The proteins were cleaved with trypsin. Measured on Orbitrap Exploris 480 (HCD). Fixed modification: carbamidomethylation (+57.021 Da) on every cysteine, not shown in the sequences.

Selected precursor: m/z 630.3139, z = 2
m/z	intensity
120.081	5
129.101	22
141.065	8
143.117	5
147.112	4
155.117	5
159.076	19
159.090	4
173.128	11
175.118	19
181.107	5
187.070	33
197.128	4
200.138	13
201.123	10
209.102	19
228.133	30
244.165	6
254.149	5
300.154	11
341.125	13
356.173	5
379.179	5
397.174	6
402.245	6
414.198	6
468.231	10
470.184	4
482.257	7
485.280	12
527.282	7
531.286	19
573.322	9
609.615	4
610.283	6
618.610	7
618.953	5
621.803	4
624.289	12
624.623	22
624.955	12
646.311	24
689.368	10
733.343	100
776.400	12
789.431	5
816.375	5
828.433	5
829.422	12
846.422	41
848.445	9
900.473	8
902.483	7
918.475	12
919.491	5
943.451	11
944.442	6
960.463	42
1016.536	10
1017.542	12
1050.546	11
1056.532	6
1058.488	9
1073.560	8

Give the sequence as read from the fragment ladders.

The precursor ion at m/z 630.3139 carries charge 2+, so its neutral mass is 1258.613 Da.

y series read C-terminus first; origin at water plus a proton (19.018):
y1 175.118: +156.100 = R
y3 402.245: +227.127 = a gap (could be A + R, or L/I + N, or Q + V, in either order)
y4 531.286: +129.041 = E
y5 646.311: +115.025 = D
y6 733.343: +87.032 = S
y7 846.422: +113.079 = L/I
y8 960.463: +114.041 = N
y9 1073.560: +113.097 = L/I
Delta (MH+ - last y): 186.06 = a gap (could be W, or A + D, or E + G, in either order)

b ladder, read from the N-terminal end, beginning with a proton (1.007):
b(n) 187.070: +186.063 = a gap (could be W, or A + D, or E + G, in either order)
b(n) 300.154: +113.084 = L/I
b(n) 414.198: +114.044 = N
b(n) 527.282: +113.084 = L/I

Putting the steps together: <gap 186.063>LNLSDE<gap 227.127>R. This is not a full sequence. Any L could be I.

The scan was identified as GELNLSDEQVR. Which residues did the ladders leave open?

186.063 Da is GE, whose residues add up to 186.064.
227.127 Da is QV, whose residues add up to 227.127.
Its calculated mass is 1258.615 Da, and the precursor gives 1258.613.

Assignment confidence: 0.99
Matched peaks:
y1	175.118
y3	402.245
y4	531.286
y5	646.311
y6	733.343
y7	846.422
y8	960.463
y9	1073.560
b2	187.070
b3	300.154
b4	414.198
b5	527.282
y8-NH3	943.451
y9-NH3	1056.532
b4-NH3	397.174
a2	159.076
p-NH3^2+	621.803
internal LS-CO	173.128
internal LN-CO	200.138
internal LS	201.123
internal LN	228.133